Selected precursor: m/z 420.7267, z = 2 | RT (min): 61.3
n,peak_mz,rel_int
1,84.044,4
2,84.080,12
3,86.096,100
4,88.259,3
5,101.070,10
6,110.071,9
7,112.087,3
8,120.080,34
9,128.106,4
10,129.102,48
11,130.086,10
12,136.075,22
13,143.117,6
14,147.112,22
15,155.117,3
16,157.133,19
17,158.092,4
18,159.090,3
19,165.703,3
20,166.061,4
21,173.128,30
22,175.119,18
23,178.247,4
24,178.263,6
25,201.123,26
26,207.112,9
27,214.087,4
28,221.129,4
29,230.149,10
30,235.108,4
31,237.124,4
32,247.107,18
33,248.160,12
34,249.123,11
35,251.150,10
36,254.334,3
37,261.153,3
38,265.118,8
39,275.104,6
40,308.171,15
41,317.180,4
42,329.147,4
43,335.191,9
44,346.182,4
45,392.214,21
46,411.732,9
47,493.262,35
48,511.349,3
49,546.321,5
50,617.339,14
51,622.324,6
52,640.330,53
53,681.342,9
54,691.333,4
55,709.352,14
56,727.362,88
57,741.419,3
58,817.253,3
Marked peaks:
147.112 y1 +K
248.160 y2 +T
335.191 y3 +S
392.214 y4 +G
493.262 y5 +T
640.330 y6 +F
727.362 y7 +S
201.123 b2 +IS
129.102 y1-H2O
130.086 y1-NH3
230.149 y2-H2O
317.180 y3-H2O
622.324 y6-H2O
709.352 y7-H2O
173.128 a2
207.112 SF-CO internal
221.129 FT-CO internal
235.108 SF internal
249.123 FT internal
84.080 immonium K-NH3
86.096 immonium L/I
120.080 immonium F
Best candidate: ISFTGSTK
Chance of being right: 99%
PTMs: none
Precursor error: -0.0 ppm
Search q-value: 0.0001
Neutral mass: 839.439 Da
Order not fixed by the main ion series: none

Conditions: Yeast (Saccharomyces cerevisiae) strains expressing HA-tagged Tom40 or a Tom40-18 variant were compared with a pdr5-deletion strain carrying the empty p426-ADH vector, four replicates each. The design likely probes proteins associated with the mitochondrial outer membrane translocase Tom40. The sample: organism: Saccharomyces cerevisiae. The protein sample was treated with trypsin for digestion. Frag. method: HCD.